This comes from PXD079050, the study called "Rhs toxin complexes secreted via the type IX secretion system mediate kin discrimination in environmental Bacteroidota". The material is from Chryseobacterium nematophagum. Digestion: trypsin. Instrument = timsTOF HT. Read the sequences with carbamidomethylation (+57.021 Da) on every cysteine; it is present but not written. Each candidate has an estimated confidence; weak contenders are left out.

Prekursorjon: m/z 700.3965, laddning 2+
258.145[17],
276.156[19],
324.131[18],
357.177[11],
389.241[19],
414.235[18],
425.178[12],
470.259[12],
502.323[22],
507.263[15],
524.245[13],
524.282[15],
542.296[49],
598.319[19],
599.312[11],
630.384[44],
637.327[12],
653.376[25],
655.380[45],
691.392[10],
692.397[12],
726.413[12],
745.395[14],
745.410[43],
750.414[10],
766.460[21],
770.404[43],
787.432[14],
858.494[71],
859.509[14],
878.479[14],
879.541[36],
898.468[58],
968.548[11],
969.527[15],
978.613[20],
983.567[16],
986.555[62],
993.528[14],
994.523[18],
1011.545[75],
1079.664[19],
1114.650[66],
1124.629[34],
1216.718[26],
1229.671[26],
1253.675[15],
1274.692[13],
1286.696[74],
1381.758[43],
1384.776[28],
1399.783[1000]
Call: LGDKQIDQLIEK
Estimated probability: 50%
Also possible: LGDKQLDQLIEK (prob. 50%)
Ions assigned (first sequence): 258.145 -> a3, 276.156 -> y2, 357.177 -> int QID, 389.241 -> y3, 414.235 -> b4, 470.259 -> int IDQL, 502.323 -> y4, 524.282 -> b5-H2O, 542.296 -> b5, 630.384 -> y5, 655.380 -> b6, 691.392 -> prec-H2O(2+), 745.410 -> y6, 770.404 -> b7, 858.494 -> y7, 898.468 -> b8, 968.548 -> y8-H2O, 969.527 -> y8-NH3, 986.555 -> y8, 993.528 -> b9-H2O, 994.523 -> b9-NH3, 1011.545 -> b9, 1114.650 -> y9, 1124.629 -> b10, 1229.671 -> y10, 1253.675 -> b11, 1286.696 -> y11, 1399.783 -> prec